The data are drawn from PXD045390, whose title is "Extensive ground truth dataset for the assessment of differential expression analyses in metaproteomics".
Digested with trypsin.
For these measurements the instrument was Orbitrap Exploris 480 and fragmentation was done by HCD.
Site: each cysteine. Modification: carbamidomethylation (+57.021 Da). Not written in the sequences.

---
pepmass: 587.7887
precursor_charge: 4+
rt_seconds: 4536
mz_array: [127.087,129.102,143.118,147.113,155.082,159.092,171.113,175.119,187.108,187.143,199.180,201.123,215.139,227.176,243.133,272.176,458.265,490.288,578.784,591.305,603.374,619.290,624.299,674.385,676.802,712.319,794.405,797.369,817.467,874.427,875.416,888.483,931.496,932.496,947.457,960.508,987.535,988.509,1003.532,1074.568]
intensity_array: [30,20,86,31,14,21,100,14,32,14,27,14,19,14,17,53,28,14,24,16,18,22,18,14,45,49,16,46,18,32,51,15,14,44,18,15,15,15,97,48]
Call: GPGTDLTIGLADGHEWHGGASTAK
Estimated probability: 90%
Mass error: +2.7 ppm | Intensity explained: 29% | Cleavages seen: 7 of 23 | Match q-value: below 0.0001
Peak assignments:
* 127.09 = a2
* 129.10 = y1-H2O
* 147.11 = y1
* 155.08 = b2
* 159.09 = imm W
* 201.12 = y2-NH3
* 591.31 = y7
* 619.29 = y12++
* 624.30 = b7-H2O
* 676.80 = y13++
* 712.32 = y14++
* 794.41 = b9-H2O
* 797.37 = y16++